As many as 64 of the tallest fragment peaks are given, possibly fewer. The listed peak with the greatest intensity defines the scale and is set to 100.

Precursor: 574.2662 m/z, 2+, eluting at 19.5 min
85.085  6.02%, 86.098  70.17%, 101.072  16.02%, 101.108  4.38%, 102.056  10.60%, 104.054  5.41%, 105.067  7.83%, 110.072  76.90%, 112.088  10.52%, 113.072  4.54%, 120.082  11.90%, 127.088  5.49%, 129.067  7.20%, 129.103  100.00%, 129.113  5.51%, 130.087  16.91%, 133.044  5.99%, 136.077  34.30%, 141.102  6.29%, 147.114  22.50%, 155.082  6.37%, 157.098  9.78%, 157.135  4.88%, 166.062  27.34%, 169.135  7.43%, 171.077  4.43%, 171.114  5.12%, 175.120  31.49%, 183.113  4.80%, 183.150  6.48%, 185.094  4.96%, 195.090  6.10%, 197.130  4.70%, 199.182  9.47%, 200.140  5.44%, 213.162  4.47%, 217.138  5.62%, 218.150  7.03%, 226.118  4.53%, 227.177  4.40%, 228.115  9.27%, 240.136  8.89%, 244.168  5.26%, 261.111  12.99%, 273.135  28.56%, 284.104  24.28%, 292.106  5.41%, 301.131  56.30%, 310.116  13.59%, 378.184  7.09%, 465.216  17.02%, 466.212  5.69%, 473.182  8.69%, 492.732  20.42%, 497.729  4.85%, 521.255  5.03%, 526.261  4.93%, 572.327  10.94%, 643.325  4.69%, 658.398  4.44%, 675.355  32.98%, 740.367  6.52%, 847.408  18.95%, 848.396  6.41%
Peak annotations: 147.114 -> y1 +K, 218.150 -> y2 +A, 378.184 -> y3 +C[+57.0215], 465.216 -> y4 +S, 675.355 -> y6 +PI, 847.408 -> y8 +GD, 492.732 -> y9++ +H, 301.131 -> b2 +YH, 473.182 -> b4 +GD, 129.103 -> y1-H2O, 130.087 -> y1-NH3, 200.140 -> y2-H2O, 273.135 -> a2, 195.090 -> int(HG), 310.116 -> int(HGD), 86.098 -> immonium L/I, 101.108 -> immonium K, 110.072 -> immonium H, 133.044 -> immonium C(cam), 136.077 -> immonium Y
Peptide call: YHGDPISC[+57.0215]AK
Est. probability: 99%
Modifications: carbamidomethylation on C8 | Molecular formula: C49H74N14O16S | Calculated monoisotopic mass: 1146.5128 Da | Precursor error: +4.4 ppm | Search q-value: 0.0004 | Order not fixed by the main ion series: G3-D4, P5-I6

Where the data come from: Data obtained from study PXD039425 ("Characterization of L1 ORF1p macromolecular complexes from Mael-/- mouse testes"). The sample was sourced from Mus musculus. Recorded for this sample: strain: C57BL/6; material: testis extract; genotype: Mael knockout; time: 3 months of age; treatment: anti-ORF1p immunoprecipitation; rnase treatment: none. Proteins were subjected to digestion with trypsin. Instrument: Q Exactive; fragmentation: HCD.